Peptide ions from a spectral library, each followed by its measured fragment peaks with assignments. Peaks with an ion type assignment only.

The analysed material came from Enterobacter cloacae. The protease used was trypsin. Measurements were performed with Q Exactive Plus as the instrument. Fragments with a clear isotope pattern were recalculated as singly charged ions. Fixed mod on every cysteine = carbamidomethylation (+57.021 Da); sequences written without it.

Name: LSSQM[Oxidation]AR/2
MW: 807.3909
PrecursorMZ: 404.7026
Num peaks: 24
60.045 38 imm. S
84.045 22 imm. Q-NH3
86.097 999 imm. L/I
101.072 14 imm. Q
173.129 216 a2
175.119 60 y1
183.113 29 b2-H2O
201.124 103 b2
216.098 27 SQ internal
246.156 33 y2
261.131 12 y4^2
295.639 14 y5-H2O^2
329.193 26 y3-CH4SO
339.157 11 y6-H2O^2
348.160 19 y6^2
393.193 66 y3
457.253 34 y4-CH4SO
504.227 15 y4-NH3
521.253 62 y4
544.286 292 y5-CH4SO
608.284 298 y5
631.318 309 y6-CH4SO
677.301 27 y6-H2O
695.316 310 y6
Reliability: 0.99

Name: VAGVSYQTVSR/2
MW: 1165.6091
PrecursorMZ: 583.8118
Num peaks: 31
84.045 25 imm. Q-NH3
101.072 33 imm. Q
112.087 16 imm. R-NH3
129.103 247 GV-CO internal
136.076 370 imm. Y
143.118 295 a2
157.098 28 GV internal
171.113 287 b2
175.119 85 y1
183.113 23 TV-H2O internal
187.108 27 VS internal
200.140 31 a3
201.124 25 TV internal
226.119 19 GVS-H2O internal
228.135 361 b3
244.131 22 GVS internal
262.152 48 y2
299.208 191 a4
315.167 19 AGVS internal
327.203 28 b4
361.221 32 y3
462.267 108 y4
573.301 15 y5-NH3
590.326 167 y5
753.390 230 y6
822.411 28 y7-H2O
823.400 25 y7-NH3
840.422 999 y7
939.497 46 y8
996.512 565 y9
1067.551 208 y10
Reliability: 0.99